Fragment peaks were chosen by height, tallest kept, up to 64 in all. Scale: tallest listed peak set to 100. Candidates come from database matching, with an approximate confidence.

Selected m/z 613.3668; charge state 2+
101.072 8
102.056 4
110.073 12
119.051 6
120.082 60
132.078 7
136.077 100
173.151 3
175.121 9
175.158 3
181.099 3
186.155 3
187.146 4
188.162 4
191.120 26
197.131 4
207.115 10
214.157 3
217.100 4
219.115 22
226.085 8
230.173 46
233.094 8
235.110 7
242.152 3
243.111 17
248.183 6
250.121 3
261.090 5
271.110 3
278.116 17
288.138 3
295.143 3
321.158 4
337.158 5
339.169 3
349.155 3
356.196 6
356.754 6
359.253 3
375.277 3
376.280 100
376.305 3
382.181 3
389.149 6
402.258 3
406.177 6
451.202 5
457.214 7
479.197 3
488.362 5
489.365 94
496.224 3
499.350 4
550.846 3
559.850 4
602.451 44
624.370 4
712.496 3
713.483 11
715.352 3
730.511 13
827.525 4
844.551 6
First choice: FAYNQLIK(tmt) (99%)
Calculated monoisotopic mass: 1224.7069 Da
Precursor mass error: +9.9 ppm
Explained intensity: 79%
Bond coverage: 6 of 7
Observed mass: 1224.719 Da
Identified fragments: {"376.280": "y1 +K(tmt)", "489.365": "y2 +I", "602.451": "y3 +L", "730.511": "y4 +Q", "844.551": "y5 +N", "219.115": "b2 +FA", "382.181": "b3 +Y", "496.224": "b4 +N", "359.253": "y1-NH3", "712.496": "y4-H2O", "713.483": "y4-NH3", "827.525": "y5-NH3", "479.197": "b4-NH3", "191.120": "a2", "207.115": "AY-CO internal", "214.157": "QL-CO internal", "235.110": "AY internal", "242.152": "QL internal", "243.111": "NQ internal", "250.121": "YN-CO internal", "278.116": "YN internal", "349.155": "AYN internal", "356.196": "NQL internal", "406.177": "YNQ internal", "101.072": "imm. Q", "120.082": "imm. F", "136.077": "imm. Y", "230.173": "tag ion"}

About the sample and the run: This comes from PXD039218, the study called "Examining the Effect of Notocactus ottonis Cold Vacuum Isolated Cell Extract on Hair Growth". Recorded for this sample: organism: Mus musculus; material: skin; treatment: vehicle (propylene glycol, ethanol, water); time: 1 week; fraction: 4. Protease for the digest: trypsin. Spectra from Q Exactive, fragmentation method HCD.